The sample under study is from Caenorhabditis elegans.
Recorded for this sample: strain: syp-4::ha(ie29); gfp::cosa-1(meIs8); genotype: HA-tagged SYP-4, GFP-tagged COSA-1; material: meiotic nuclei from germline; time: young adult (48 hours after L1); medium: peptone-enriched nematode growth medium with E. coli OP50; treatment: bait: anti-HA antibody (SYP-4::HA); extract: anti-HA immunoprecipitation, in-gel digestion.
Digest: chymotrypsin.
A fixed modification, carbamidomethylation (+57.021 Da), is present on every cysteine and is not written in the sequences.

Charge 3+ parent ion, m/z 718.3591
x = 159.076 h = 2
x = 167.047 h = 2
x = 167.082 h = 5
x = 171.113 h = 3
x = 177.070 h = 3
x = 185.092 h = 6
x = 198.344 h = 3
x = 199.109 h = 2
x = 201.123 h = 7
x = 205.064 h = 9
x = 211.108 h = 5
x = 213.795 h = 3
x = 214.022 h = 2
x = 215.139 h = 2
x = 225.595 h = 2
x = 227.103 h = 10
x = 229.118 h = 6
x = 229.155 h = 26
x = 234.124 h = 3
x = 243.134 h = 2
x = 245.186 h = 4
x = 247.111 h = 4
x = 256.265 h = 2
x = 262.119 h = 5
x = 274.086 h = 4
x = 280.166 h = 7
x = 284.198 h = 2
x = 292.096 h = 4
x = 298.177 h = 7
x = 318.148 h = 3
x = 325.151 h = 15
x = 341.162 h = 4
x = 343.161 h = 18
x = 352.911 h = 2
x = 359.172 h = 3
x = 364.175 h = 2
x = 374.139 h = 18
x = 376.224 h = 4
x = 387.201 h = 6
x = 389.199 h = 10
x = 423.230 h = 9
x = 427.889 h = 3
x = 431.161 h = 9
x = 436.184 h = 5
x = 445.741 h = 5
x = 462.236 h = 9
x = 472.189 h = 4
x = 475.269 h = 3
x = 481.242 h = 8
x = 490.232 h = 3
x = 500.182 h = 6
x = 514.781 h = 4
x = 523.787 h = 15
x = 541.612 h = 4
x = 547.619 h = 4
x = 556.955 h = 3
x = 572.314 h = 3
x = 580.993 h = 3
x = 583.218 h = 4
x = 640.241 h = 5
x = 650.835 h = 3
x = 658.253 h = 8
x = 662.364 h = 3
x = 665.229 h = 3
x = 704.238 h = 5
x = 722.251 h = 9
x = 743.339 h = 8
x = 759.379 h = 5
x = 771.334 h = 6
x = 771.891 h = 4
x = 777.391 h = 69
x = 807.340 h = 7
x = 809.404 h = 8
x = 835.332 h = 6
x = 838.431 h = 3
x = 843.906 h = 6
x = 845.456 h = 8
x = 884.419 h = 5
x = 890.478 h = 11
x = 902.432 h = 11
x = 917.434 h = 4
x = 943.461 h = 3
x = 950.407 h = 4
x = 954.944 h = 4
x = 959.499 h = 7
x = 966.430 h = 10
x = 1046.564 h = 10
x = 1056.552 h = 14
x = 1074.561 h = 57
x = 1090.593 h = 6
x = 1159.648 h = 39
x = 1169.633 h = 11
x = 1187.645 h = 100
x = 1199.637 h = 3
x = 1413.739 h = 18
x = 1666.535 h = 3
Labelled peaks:
245.19 → y2
966.43 → y9
387.20 → b3
662.36 → b5
777.39 → b6
389.20 → b6++
481.24 → b8++
1074.56 → b9
1187.65 → b10
1413.74 → b12
809.40 → b14++
954.94 → b17++
284.20 → y3-H2O
902.43 → y9-CH4SO
759.38 → b6-H2O
943.46 → b8-H2O
1056.55 → b9-H2O
1169.63 → b10-H2O
771.89 → b13-H2O++
843.91 → b15-H2O++
917.43 → b16-H2O++
1046.56 → a9
1159.65 → a10
167.08 → int PS-H2O
171.11 → int GL
177.07 → int M(ox)G-CO
185.09 → int PS
199.11 → int PE-CO
201.12 → int SL
205.06 → int M(ox)G
227.10 → int PE
274.09 → int M(ox)GS-H2O
280.17 → int PSL-H2O
292.10 → int M(ox)GS
298.18 → int PSL
318.15 → int M(ox)GL
374.14 → int PEM(ox)
431.16 → int PEM(ox)G
665.23 → int PEM(ox)GSM(ox)
Candidate: RTEKFDPSLIPEM(ox)GSM(ox)GLL
Estimated confidence: confident, 99%
Precursor mass error: +0.5 ppm
Intensity explained: 62%
Backbone bonds with an ion: 9 of 18
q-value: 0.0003
Protein's organism: Caenorhabditis elegans
Observed mass: 2152.055 Da
Stretches of unproven order: R1-E3, K4-F5, P7-S8, P11-E12, M13-G14, S15-G17